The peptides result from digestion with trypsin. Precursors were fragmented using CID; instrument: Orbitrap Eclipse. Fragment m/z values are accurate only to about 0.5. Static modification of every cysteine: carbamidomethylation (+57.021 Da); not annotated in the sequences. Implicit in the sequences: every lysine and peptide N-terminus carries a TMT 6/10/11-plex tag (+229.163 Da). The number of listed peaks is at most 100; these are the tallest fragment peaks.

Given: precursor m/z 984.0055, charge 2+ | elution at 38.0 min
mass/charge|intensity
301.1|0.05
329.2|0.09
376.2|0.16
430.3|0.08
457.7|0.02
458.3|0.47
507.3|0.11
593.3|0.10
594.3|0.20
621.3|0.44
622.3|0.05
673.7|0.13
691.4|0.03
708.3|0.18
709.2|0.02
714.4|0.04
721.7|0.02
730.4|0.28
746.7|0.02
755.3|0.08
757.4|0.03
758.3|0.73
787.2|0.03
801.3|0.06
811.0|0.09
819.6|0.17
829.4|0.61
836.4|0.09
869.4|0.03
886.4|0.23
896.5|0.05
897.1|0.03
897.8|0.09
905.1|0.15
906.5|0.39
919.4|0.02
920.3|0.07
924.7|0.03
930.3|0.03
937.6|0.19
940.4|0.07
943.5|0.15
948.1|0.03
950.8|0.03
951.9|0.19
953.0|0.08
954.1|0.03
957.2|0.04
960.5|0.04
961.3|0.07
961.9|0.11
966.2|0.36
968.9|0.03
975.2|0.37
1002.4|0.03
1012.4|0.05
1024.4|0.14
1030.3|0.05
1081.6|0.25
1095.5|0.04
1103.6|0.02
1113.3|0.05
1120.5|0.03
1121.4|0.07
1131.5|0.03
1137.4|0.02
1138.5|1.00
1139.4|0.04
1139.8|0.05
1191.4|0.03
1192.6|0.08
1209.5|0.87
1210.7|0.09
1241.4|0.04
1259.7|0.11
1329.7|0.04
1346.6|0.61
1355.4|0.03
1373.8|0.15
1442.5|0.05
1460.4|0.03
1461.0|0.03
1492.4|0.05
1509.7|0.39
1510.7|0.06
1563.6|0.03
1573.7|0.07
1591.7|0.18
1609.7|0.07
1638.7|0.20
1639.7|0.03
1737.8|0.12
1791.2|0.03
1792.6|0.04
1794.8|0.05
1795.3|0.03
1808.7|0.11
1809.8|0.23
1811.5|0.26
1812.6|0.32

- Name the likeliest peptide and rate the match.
  VEYHAGGSTQNSMK, very strong

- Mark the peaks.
  376.2 y1+; 507.3 y2+; 594.3 y3+; 708.3 y4+; 836.4 y5+; 937.6 y6+; 1024.4 y7+; 1081.6 y8+; 1138.5 y9+; 1209.5 y10+; 1346.6 y11+; 673.7 y11++; 1509.7 y12+; 755.3 y12++; 1638.7 y13+; 329.2 b1+; 458.3 b2+; 621.3 b3+; 758.3 b4+; 829.4 b5+; 886.4 b6+; 943.5 b7+; 1030.3 b8+; 1131.5 b9+; 1259.7 b10+; 1591.7 b13+; 691.4 y4-NH3+; 919.4 y6-H2O+; 1120.5 y9-H2O+; 1192.6 y10-NH3+; 1329.7 y11-NH3+; 811.0 y13-H2O++; 869.4 b6-NH3+; 1012.4 b8-H2O+; 1573.7 b13-H2O+; 301.1 a1+; 430.3 a2+; 593.3 a3+; 730.4 a4+; 801.3 a5+; 1103.6 a9+; 975.2 precursor-H2O++; 622.3 b3+ 13C; 709.2 y4+ 13C; 1139.4 y9+ 13C; 1210.7 y10+ 13C; 1510.7 y12+ 13C; 1639.7 y13+ 13C